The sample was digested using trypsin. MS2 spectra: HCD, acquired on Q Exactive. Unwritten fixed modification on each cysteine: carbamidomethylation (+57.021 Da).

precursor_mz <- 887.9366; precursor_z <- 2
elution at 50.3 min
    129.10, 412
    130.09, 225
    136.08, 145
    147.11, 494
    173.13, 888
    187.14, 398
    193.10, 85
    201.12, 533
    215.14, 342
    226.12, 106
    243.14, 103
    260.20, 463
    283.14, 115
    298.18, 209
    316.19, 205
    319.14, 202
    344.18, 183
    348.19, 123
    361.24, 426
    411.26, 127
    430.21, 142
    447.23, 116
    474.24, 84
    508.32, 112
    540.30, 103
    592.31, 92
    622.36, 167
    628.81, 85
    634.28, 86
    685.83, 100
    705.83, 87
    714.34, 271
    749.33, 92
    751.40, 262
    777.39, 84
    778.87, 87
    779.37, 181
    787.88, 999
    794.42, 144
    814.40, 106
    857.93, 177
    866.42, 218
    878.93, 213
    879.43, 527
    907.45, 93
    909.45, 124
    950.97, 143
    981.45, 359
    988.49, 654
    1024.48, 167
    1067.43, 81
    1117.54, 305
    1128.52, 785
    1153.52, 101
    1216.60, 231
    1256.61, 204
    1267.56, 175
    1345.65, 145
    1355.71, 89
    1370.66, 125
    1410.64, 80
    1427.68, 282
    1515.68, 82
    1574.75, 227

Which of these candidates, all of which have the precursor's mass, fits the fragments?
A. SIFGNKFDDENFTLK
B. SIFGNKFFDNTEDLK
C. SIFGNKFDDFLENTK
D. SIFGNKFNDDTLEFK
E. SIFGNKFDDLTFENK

It's A: SIFGNKFDDENFTLK. Matches among the b and y ions: 25 for A, 16 for B, 18 for C, 14 for D and 18 for E.

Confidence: 99%
Ion assignments: y1-H2O at 129.10, y1-NH3 at 130.09, y1 at 147.11, a2 at 173.13, int TL-CO at 187.14, b2 at 201.12, int TL at 215.14, y2 at 260.20, int FGN at 319.14, b3 at 348.19, y3 at 361.24, int FGNK at 447.23, y5 at 622.36, y10++ at 628.81, b11++ at 634.28, y11++ at 685.83, y12-NH3++ at 705.83, y12++ at 714.34, b13-H2O++ at 749.33, y6 at 751.40, b7-NH3 at 777.39, y13-H2O++ at 778.87, y13-NH3++ at 779.37, y13++ at 787.88, b7 at 794.42, y7 at 866.42, precursor-H2O++ at 878.93, precursor-NH3++ at 879.43, b8 at 909.45, y8 at 981.45, b9 at 1024.48, y9 at 1128.52, b10 at 1153.52, y10 at 1256.61, b11 at 1267.56, y11 at 1370.66, y12 at 1427.68, b13 at 1515.68, y13 at 1574.75